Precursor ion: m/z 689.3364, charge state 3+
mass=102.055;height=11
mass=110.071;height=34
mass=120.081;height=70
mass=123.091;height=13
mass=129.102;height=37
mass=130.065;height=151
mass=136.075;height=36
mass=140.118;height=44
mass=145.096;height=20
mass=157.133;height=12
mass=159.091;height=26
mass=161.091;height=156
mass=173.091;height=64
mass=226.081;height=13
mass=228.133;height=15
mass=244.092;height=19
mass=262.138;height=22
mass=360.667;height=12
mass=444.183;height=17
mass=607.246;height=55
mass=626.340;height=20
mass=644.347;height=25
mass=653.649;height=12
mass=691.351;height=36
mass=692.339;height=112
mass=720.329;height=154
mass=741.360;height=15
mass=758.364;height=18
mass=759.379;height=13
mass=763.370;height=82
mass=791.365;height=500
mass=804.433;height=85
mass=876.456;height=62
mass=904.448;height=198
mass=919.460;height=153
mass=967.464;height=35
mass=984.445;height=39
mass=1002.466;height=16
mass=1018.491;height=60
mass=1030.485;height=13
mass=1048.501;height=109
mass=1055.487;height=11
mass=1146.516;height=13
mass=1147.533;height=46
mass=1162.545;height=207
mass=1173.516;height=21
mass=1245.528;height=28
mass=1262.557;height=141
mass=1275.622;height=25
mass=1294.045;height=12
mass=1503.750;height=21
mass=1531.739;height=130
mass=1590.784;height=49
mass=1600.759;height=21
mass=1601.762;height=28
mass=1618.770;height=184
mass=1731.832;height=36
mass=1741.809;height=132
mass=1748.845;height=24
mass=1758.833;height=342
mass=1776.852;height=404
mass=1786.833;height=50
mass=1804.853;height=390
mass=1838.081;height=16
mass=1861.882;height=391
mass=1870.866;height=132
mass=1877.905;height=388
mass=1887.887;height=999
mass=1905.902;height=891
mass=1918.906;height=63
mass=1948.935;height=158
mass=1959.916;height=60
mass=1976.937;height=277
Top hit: DGRDYIALNEDLRSWTAA, 50%; DGRDYLALNEDLRSWTAA, 50%
The I/L forms fit the peaks equally well.
Measured neutral mass: 2064.987 Da
Identified fragments for the leading candidate:
m/z 102.06: E immonium
m/z 136.08: Y immonium
m/z 145.10: int. TA-CO
m/z 159.09: W immonium
m/z 161.09: y2
m/z 173.09: int. TA
m/z 226.08: int. NE-H2O
m/z 228.13: int. LN
m/z 244.09: int. NE
m/z 262.14: y3
m/z 360.67: b6++
m/z 444.18: b4
m/z 607.25: b5
m/z 691.35: y6
m/z 720.33: b6
m/z 763.37: a7
m/z 791.37: b7
m/z 804.43: y7
m/z 876.46: a8
m/z 904.45: b8
m/z 919.46: y8
m/z 967.46: y17-NH3++
m/z 1018.49: b9
m/z 1030.49: y9-H2O
m/z 1048.50: y9
m/z 1147.53: b10
m/z 1162.55: y10
m/z 1245.53: b11-NH3
m/z 1262.56: b11
m/z 1275.62: y11
m/z 1503.75: a13
m/z 1531.74: b13
m/z 1590.78: a14
m/z 1600.76: b14-H2O
m/z 1601.76: b14-NH3
m/z 1618.77: b14
m/z 1776.85: a15
m/z 1786.83: b15-H2O
m/z 1804.85: b15
m/z 1877.91: a16
m/z 1887.89: b16-H2O
m/z 1905.90: b16
m/z 1948.94: a17
m/z 1959.92: b17-NH3
m/z 1976.94: b17

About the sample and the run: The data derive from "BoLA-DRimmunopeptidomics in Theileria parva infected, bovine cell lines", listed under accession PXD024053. The sample was sourced from Bos taurus. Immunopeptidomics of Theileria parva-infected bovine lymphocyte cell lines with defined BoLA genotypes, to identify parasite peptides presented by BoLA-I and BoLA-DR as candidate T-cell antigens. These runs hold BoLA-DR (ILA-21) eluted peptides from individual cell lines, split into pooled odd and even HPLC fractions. No protease step here; the peptides were measured undigested.